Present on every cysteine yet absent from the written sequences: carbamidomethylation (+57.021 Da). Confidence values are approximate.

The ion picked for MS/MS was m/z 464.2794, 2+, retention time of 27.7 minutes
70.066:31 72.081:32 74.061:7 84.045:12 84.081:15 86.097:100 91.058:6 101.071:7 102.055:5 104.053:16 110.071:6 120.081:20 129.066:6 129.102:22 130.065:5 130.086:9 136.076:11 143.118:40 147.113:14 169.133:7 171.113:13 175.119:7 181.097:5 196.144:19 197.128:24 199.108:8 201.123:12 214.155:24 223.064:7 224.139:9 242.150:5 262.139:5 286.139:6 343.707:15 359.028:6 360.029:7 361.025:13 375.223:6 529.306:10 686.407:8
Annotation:
147.113 y1 +K
262.139 y2 +D
375.223 y3 +L
686.407 y6 +PTI
343.707 y6++
242.150 b2 +QL
129.102 y1-H2O
130.086 y1-NH3
224.139 b2-H2O
101.071 a1
214.155 a2
70.066 imm. P
74.061 imm. T
84.045 imm. Q-NH3
84.081 imm. K-NH3
86.097 imm. L/I
Assignment: QLPTILDK (high, 99%)
Theoretical neutral mass: 926.5437 Da
Matched intensity: 50%
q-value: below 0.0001
Protein's organism: Aliivibrio salmonicida
Neutral mass: 926.544 Da

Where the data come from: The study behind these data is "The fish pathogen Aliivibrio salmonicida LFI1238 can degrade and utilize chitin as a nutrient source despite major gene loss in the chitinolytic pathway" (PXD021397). Sample organism: Aliivibrio salmonicida LFI1238. Conditions of this sample: strain: LFI1238; medium: minimal medium with 1% beta-chitin as sole carbon source; time: mid-exponential phase. Proteolysis: trypsin. Which instrument and fragmentation? Q Exactive and HCD.